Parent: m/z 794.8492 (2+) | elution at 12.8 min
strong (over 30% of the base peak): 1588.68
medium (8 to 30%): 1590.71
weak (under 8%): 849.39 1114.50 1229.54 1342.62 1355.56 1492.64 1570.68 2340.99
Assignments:
ion	m/z
y8	849.39
y10	1114.50
y11	1229.54
y12	1342.62
b12	1355.56
precursor	1588.68
Assignment: DMIDHQDATNVDSK
Certainty: 0.90
Mods: none; Chemical formula: C63H101N19O27S; Theoretical neutral mass: 1587.6835 Da; Mass error: +0.2 ppm; Share of listed intensity explained: 87%; Bond coverage: 5 of 13; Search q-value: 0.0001; Protein's organism: Periconia digitata

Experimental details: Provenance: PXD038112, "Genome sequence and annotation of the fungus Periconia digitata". Source species: Periconia digitata. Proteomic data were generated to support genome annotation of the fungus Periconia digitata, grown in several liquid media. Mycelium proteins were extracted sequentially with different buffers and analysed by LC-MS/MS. Experimental condition: strain: Y3 (CNCM I-4278); material: mycelium. Peptides were produced with trypsin as the protease. What were the spectra measured on? timsTOF Pro.